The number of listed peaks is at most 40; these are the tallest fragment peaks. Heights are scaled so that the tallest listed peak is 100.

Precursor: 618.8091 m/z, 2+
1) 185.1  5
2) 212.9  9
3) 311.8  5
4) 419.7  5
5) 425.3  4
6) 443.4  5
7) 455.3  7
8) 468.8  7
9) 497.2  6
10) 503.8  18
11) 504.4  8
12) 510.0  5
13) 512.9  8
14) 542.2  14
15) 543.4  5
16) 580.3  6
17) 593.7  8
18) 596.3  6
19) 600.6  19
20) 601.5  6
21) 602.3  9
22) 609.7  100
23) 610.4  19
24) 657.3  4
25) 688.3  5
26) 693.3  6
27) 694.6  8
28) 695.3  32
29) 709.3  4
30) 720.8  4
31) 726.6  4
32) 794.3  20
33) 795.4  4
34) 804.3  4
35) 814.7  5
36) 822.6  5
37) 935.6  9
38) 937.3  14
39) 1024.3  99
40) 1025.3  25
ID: VLSE[Methyl]VDFEER - probable, 90%
Calculated monoisotopic mass: 1235.6034 Da; Explained intensity: 68%; Cleavages seen: 6 of 9; Taxon: Homo sapiens; Neutral mass: 1235.604 Da
Fragment assignments:
1) 185.1  5 a2
2) 212.9  9 b2
3) 311.8  5 ?
4) 419.7  5 ?
5) 425.3  4 b4-H2O
6) 443.4  5 ?
7) 455.3  7 ?
8) 468.8  7 ?
9) 497.2  6 ?
10) 503.8  18 y8-H2O++
11) 504.4  8 ?
12) 510.0  5 ?
13) 512.9  8 y8++
14) 542.2  14 b5
15) 543.4  5 ?
16) 580.3  6 y4
17) 593.7  8 ?
18) 596.3  6 ?
19) 600.6  19 ?
20) 601.5  6 ?
21) 602.3  9 ?
22) 609.7  100 precursor-H2O++
23) 610.4  19 ?
24) 657.3  4 b6
25) 688.3  5 ?
26) 693.3  6 ?
27) 694.6  8 ?
28) 695.3  32 y5
29) 709.3  4 ?
30) 720.8  4 ?
31) 726.6  4 ?
32) 794.3  20 y6
33) 795.4  4 y6 13C
34) 804.3  4 b7
35) 814.7  5 ?
36) 822.6  5 ?
37) 935.6  9 ?
38) 937.3  14 y7
39) 1024.3  99 y8
40) 1025.3  25 y8 13C

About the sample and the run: In terms of species, the sample is from Homo sapiens. Cleaved with trypsin. Fragment m/z values are accurate only to about 0.5.